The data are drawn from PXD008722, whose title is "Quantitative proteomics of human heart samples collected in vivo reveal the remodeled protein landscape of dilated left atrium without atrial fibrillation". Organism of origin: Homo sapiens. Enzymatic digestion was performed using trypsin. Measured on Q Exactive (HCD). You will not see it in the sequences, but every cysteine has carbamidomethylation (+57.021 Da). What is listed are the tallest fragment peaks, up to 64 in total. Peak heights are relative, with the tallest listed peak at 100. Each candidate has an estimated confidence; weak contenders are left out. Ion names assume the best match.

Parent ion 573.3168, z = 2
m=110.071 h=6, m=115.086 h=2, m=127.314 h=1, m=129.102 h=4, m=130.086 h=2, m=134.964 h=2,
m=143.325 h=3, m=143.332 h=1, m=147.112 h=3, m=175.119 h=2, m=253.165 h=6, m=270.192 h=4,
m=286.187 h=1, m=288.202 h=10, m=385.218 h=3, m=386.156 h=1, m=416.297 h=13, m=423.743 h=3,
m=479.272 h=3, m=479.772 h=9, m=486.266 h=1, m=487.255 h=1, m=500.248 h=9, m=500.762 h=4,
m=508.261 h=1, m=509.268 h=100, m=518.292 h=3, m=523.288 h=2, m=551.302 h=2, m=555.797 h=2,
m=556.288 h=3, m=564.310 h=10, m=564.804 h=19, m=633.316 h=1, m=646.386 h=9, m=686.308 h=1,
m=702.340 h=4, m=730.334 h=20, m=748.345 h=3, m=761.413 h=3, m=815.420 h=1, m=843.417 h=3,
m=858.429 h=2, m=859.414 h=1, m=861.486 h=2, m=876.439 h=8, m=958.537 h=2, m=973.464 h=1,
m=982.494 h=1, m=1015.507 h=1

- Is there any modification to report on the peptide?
  The answer is no.

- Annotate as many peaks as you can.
    129.102 y1-H2O
  130.086 y1-NH3
  147.112 y1
  253.165 b2-NH3
  270.192 b2
  286.187 y2-NH3
  385.218 b3
  416.297 y3
  500.248 b4
  508.261 y8-NH3 2+
  564.310 parent-H2O 2+
  564.804 parent-NH3 2+
  646.386 y5
  702.340 a6
  730.334 b6
  761.413 y6
  815.420 a7
  843.417 b7
  858.429 y7-H2O
  859.414 y7-NH3
  876.439 y7
  982.494 b8-NH3
  1015.507 y8-NH3

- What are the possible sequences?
  LRDDTELRK, 0.99